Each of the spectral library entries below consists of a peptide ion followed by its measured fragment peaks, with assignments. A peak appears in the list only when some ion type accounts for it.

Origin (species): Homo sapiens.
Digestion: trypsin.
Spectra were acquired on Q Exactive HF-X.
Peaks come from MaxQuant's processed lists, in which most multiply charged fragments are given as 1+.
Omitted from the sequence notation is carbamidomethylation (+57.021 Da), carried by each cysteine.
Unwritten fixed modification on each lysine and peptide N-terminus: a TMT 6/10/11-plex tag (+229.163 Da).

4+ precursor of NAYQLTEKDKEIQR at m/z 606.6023
101.07 (0.028) [imm(Q)]
112.09 (0.026) [imm(R-NH3)]
136.08 (0.108) [imm(Y)]
158.09 (0.029) [y_1-NH3]
175.12 (0.184) [y_1]
230.17 (0.282) [tag ion]
344.21 (0.057) [b_1]
387.26 (0.029) [a_2]
415.25 (0.124) [b_2]
550.32 (0.022) [a_3]
578.31 (0.093) [b_3]
600.39 (0.046) [int. KEI]
706.37 (0.071) [b_4]
819.46 (0.025) [b_5]
902.56 (0.094) [y_5]
1374.85 (0.027) [y_7]
1503.89 (0.018) [y_8]
1521.84 (0.052) [b_9]
1587.92 (0.017) [y_9-NH3]
1604.94 (0.057) [y_9]
1718.03 (0.046) [y_10]
1846.08 (0.025) [y_11]
1980.14 (0.031) [a_11]
2008.14 (0.089) [b_11]
2080.19 (0.022) [y_13]
2121.22 (0.017) [b_12]
2423.40 (1.000) [precursor]
Estimated probability: 99%

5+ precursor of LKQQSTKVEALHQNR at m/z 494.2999
101.07 (0.083) [imm(Q)]
102.06 (0.068) [imm(E)]
110.07 (0.577) [imm(H)]
158.09 (0.036) [y_1-NH3]
175.12 (0.162) [y_1]
230.17 (0.500) [tag ion]
266.13 (0.034) [int. HQ]
272.14 (0.042) [y_2-NH3]
289.16 (0.093) [y_2]
399.21 (0.052) [y_3-H2O]
400.20 (0.076) [y_3-NH3]
414.79 (0.110) [b_3++]
417.22 (0.387) [y_3]
537.25 (0.046) [y_4-NH3]
554.28 (0.611) [y_4]
667.37 (0.085) [y_5]
672.52 (0.040) [a_2]
700.51 (0.111) [b_2]
738.40 (0.081) [y_6]
867.45 (0.049) [y_7]
956.63 (0.088) [b_4]
1043.67 (0.059) [b_5]
1473.98 (0.139) [a_7]
1501.97 (0.442) [b_7]
1511.85 (0.061) [y_11]
1573.05 (0.075) [a_8]
1601.04 (0.207) [b_8]
1702.09 (0.189) [a_9]
1713.06 (0.038) [b_9-NH3]
1730.08 (1.000) [b_9]
1773.13 (0.133) [a_10]
1801.12 (0.620) [b_10]
1886.21 (0.098) [a_11]
1914.20 (0.216) [b_11]
Estimated probability: 99%

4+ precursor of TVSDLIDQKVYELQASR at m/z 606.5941
101.07 (0.051) [imm(Q)]
102.06 (0.020) [imm(E)]
112.09 (0.018) [imm(R-NH3)]
136.08 (0.182) [imm(Y)]
158.09 (0.041) [y_1-NH3]
175.12 (0.105) [y_1]
201.12 (0.019) [int. DL-CO]
229.12 (0.032) [int. DL]
230.17 (0.459) [tag ion]
242.15 (0.024) [int. LQ]
244.09 (0.022) [int. DQ]
245.13 (0.029) [y_2-NH3]
262.15 (0.029) [y_2]
265.12 (0.029) [int. YE-CO]
293.11 (0.053) [int. YE]
331.22 (0.067) [b_1]
333.19 (0.057) [y_3]
402.29 (0.020) [a_2]
430.29 (0.070) [b_2]
444.22 (0.026) [y_4-NH3]
457.33 (0.027) [int. KV]
461.25 (0.080) [y_4]
486.33 (0.055) [int. QK]
517.32 (0.039) [b_3]
574.33 (0.145) [y_5]
601.35 (0.178) [int. DQK]
614.34 (0.020) [b_4-H2O]
632.35 (1.000) [b_4]
700.42 (0.034) [int. DQKV]
703.38 (0.133) [y_6]
745.43 (0.486) [b_5]
858.52 (0.034) [b_6]
866.44 (0.192) [y_7]
965.51 (0.073) [y_8]
1322.77 (0.091) [y_9]
1430.87 (0.049) [a_9]
1433.80 (0.056) [y_10-NH3]
1450.83 (0.163) [y_10]
1458.86 (0.109) [b_9]
1529.93 (0.021) [a_10]
1548.84 (0.021) [y_11-NH3]
1557.93 (0.029) [b_10]
1565.85 (0.289) [y_11]
Estimated probability: 99%

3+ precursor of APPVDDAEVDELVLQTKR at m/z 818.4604
102.06 (0.059) [imm(E)]
112.09 (0.038) [imm(R-NH3)]
158.09 (0.045) [y_1-NH3]
169.13 (0.107) [int. PV-CO]
175.12 (0.184) [y_1]
195.11 (0.033) [int. PP]
197.13 (0.044) [int. PV]
201.09 (0.037) [int. AE]
230.17 (1.000) [tag ion]
245.08 (0.034) [int. DE]
273.21 (0.342) [a_1]
294.18 (0.045) [int. PPV]
301.21 (0.463) [b_1]
312.16 (0.051) [int. PVD]
398.26 (0.053) [b_2]
409.21 (0.087) [int. PPVD]
427.18 (0.046) [int. PVDD]
524.24 (0.077) [int. PPVDD]
594.38 (0.090) [b_4]
709.41 (0.069) [b_5]
744.46 (0.029) [y_4-NH3]
761.49 (0.052) [y_4]
824.44 (0.152) [b_6]
857.54 (0.035) [y_5-NH3]
874.57 (0.108) [y_5]
895.48 (0.097) [b_7]
973.64 (0.060) [y_6]
1024.52 (0.092) [b_8]
1086.72 (0.094) [y_7]
1215.77 (0.203) [y_8]
1330.79 (0.092) [y_9]
1429.86 (0.090) [y_10]
1558.91 (0.051) [y_11]
1629.94 (0.130) [y_12]
1744.97 (0.101) [y_13]
1860.00 (0.110) [y_14]
1959.07 (0.038) [y_15]
2056.12 (0.178) [y_16]
2136.16 (0.038) [y_17-NH3]
2153.17 (0.404) [y_17]
2453.37 (0.251) [precursor]
Estimated probability: 99%